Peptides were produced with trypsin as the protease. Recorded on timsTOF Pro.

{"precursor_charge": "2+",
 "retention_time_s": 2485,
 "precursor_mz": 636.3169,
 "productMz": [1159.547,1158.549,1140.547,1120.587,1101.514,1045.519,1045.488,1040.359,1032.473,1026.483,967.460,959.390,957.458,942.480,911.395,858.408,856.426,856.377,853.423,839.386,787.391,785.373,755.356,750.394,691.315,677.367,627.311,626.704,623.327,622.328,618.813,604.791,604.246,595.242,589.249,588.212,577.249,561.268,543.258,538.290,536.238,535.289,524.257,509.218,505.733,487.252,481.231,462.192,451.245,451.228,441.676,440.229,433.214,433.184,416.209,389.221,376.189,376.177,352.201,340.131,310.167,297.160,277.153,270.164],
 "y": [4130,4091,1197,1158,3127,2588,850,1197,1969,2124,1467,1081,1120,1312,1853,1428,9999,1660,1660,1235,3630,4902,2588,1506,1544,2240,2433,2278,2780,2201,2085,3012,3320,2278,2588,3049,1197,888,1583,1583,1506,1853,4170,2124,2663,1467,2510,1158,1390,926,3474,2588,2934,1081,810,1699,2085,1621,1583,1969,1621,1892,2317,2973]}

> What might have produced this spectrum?
IGGSTAYVFNDK (prob. 99%)

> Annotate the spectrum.
b4-H2O at 297.160, y3 at 376.177, b5 at 416.209, b6 at 487.252, y5 at 622.328, p-H2O(2+) at 627.311, y6 at 785.373, y7-NH3 at 839.386, y7 at 856.426, y8 at 957.458, y9-H2O at 1026.483, y10 at 1101.514, y11-H2O at 1140.547, y11 at 1158.549, y11 iso1 at 1159.547

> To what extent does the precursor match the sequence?
Calculated m/z: 636.3170; error: -0.1 ppm.

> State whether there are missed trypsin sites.
Missed cleavages: none.

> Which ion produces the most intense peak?
The peak at m/z 856.426 comes from y7, that is, the last 7 residues (AYVFNDK), charge 1+.